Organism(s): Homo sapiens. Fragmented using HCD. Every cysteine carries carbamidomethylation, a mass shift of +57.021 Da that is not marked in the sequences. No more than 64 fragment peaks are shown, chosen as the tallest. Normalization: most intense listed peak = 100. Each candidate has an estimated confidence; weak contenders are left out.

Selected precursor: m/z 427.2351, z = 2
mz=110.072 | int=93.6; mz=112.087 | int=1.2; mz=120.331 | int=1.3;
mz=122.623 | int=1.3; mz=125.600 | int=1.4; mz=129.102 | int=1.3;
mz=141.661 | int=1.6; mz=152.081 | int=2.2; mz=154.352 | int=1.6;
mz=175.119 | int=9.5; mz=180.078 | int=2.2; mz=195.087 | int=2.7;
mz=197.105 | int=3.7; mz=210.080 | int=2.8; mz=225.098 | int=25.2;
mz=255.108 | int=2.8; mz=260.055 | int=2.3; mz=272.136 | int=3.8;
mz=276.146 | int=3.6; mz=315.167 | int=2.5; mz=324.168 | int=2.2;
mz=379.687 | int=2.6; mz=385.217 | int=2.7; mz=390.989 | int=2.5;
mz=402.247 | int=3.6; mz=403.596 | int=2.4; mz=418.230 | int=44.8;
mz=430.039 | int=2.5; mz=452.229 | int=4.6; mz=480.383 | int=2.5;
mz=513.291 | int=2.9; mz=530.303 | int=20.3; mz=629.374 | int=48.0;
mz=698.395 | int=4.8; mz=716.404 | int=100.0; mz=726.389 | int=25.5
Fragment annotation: y1 +R (175.119), y3 +IN (402.247), y4 +Q (530.303), y5 +V (629.374), y6 +S (716.404), b2 +HS (225.098), b3 +V (324.168), b4 +Q (452.229), y2-NH3 (272.136), y3-NH3 (385.217), y6-H2O (698.395), a2 (197.105), precursor-H2O^2 (418.230), internal SVQ (315.167), imm H (110.072), imm R-NH3 (112.087)
Peptide: HSVQINR
ID confidence: 99%
Modifications: none
Chemical formula: C35H60N14O11
Intensity explained: 85%
Protein match: SEC14-like protein 3 (SEC14L3, Q9UDX4)
Species: Homo sapiens
Observed mass: 852.456 Da